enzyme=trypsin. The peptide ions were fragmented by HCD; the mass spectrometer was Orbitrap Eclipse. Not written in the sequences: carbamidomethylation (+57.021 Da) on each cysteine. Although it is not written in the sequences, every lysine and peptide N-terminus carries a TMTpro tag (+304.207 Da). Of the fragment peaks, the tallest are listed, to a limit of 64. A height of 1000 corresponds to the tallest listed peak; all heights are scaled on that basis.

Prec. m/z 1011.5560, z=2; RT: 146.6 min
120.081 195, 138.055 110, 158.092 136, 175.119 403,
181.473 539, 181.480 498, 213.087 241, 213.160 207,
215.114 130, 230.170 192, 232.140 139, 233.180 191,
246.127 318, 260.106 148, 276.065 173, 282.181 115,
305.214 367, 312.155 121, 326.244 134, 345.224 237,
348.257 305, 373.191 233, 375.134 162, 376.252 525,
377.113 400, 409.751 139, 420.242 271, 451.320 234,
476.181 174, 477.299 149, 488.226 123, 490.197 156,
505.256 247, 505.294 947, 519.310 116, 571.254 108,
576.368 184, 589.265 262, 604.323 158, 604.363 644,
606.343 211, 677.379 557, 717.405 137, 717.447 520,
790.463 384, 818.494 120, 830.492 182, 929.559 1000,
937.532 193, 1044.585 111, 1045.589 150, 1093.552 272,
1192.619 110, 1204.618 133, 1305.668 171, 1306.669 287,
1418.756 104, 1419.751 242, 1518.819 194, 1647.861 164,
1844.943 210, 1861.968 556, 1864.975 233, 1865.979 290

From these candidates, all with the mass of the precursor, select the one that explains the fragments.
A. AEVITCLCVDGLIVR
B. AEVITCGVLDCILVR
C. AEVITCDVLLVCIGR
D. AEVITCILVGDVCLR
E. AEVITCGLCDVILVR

Result: C, AEVITCDVLLVCIGR. Matches (b and y ions) = 10 for A, 10 for B, 19 for C, 10 for D and 10 for E.

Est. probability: 99%
Fragment ions:
ion	m/z
y8+	929.559
b2+	505.294
b3+	604.363
b1+	376.252
b4+	717.447
y1+	175.119
int. TCD	377.113
tag ion	305.214
a1+	348.257
b7+	1093.552
y4+	505.256
y3+	345.224
int. LVC	373.191
int. VI	213.160
a3+	576.368
y7+	830.492
int. TCDV	476.181
int. CD	276.065
y11+	1305.668
int. CDV	375.134
y5+	604.323
int. ITCD	490.197
a2+	477.299
int. VC	260.106
y2+	232.140
y6+	717.405
y1-NH3+	158.092
int. VLL	326.244
y10+	1204.618
y2-NH3+	215.114
y4-NH3+	488.226
b5+	818.494
y9+	1044.585
b8+	1192.619
y12+	1418.756